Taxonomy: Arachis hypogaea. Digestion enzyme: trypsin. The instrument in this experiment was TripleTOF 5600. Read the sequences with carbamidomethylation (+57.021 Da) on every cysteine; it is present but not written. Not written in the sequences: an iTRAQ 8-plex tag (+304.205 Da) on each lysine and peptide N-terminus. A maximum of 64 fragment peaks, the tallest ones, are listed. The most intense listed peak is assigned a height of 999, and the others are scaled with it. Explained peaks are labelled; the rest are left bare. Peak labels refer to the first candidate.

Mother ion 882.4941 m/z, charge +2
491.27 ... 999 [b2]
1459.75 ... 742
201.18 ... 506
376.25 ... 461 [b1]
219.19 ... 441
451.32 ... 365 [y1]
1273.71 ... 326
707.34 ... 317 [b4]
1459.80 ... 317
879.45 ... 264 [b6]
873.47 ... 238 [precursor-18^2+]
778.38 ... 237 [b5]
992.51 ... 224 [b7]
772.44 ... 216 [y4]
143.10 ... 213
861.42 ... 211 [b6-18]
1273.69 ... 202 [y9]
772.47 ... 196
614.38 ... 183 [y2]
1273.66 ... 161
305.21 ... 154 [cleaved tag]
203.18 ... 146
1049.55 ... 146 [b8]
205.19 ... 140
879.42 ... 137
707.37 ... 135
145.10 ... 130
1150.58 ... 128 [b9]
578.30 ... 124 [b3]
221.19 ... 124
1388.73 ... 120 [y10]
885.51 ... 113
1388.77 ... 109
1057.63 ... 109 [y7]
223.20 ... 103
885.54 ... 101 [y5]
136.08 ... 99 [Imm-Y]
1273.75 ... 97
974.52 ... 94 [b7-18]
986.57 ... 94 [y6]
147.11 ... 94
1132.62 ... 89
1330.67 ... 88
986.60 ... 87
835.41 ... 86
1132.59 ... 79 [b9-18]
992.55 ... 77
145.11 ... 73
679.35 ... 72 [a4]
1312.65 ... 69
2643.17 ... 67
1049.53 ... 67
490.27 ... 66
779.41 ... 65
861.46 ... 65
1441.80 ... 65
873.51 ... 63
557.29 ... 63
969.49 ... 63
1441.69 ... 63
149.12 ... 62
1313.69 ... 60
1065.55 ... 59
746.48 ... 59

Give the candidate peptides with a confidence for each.
AN(deam)SEATLGTYK
Confidence: 99%